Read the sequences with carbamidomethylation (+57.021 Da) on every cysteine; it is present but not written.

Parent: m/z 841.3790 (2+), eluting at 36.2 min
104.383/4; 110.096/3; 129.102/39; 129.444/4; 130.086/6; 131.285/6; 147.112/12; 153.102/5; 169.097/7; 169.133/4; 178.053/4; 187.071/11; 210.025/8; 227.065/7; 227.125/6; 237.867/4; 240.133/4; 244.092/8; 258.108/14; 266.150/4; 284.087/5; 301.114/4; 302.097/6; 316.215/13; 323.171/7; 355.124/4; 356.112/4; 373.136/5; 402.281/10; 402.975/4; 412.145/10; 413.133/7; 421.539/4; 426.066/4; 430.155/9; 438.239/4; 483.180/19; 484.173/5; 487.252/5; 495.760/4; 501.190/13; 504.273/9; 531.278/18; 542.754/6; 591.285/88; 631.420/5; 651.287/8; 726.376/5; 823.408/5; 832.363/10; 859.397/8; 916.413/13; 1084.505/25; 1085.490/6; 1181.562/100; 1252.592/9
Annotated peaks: y1 +K = 147.11 | y5 = 531.28 | y8 +PCA = 859.40 | y9 +G = 916.41 | y11 +PA = 1084.51 | y11 2+ = 542.75 | y12 +P = 1181.56 | y12 2+ = 591.29 | y13 +A = 1252.59 | b2 +QD = 244.09 | b3 +G = 301.11 | b4 +E = 430.16 | b5 +A = 501.19 | y1-H2O = 129.10 | y1-NH3 = 130.09 | b2-NH3 = 227.07 | b3-NH3 = 284.09 | b4-H2O = 412.15 | b4-NH3 = 413.13 | b5-H2O = 483.18 | b5-NH3 = 484.17 | precursor-H2O 2+ = 832.36 | int. AP = 169.10 | int. GE = 187.07 | int. APA = 240.13 | int. GEA = 258.11 | int. APP = 266.15 | int. DGE = 302.10 | int. PPAG = 323.17 | int. DGEA = 373.14
Top candidate: QDGEAPPAGPCAPATDK - confident
PTMs: only the fixed ones
Molecular formula: C69H108N20O27S
Error: +1.2 ppm
Bonds covered: 9 of 16
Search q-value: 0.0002
Protein's organism: Homo sapiens

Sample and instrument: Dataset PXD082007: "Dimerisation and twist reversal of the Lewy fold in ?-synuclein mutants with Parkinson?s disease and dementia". The sample is from Homo sapiens. The sample: material: brain; extract: sarkosyl-insoluble fraction; method: label-free LC-MS/MS, Q Exactive Plus. The digesting enzyme was trypsin. The fragmentation method was HCD.